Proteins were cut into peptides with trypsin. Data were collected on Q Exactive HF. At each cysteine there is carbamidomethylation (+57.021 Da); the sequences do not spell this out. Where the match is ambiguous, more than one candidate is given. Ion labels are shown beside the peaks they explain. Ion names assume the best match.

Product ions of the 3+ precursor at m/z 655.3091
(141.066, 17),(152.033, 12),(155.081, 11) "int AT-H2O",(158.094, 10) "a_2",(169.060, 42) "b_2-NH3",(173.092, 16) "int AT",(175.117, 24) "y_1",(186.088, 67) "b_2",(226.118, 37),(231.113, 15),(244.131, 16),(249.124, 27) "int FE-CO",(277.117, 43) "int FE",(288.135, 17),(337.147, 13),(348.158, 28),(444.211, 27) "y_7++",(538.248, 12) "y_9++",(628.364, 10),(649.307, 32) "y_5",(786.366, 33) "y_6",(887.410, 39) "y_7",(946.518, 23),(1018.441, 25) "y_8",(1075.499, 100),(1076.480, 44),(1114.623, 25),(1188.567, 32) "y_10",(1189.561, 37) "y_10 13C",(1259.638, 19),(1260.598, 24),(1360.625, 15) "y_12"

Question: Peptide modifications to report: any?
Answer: No, nothing to report.

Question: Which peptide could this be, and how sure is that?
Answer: GQFEAATALGMTHNQTMR (99%)